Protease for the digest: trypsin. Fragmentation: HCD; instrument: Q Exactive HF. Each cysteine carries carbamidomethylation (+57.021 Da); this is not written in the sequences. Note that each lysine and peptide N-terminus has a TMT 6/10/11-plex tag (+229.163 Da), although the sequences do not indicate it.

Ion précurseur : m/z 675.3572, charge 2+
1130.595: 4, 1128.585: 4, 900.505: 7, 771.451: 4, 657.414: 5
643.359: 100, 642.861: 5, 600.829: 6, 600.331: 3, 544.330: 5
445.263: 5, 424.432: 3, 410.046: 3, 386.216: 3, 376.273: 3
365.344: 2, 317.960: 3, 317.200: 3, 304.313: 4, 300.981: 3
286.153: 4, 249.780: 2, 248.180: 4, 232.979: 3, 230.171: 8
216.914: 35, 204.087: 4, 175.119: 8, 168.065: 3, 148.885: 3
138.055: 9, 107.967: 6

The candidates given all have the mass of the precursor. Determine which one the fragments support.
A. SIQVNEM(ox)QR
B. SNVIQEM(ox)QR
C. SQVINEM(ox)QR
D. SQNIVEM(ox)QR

The answer is C, SQVINEM(ox)QR. How many b and y ions does each candidate match? 5 for A, 4 for B, 7 for C and 5 for D.

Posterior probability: 99%
Labelled peaks: 175.119: y1+ | 317.200: b1+ | 445.263: b2+ | 544.330: b3+ | 657.414: b4+ | 771.451: b5+ | 900.505: b6+ | 286.153: y2-NH3+ | 386.216: y3-CH4SO+ | 643.359: precursor-CH4SO++ | 230.171: tag ion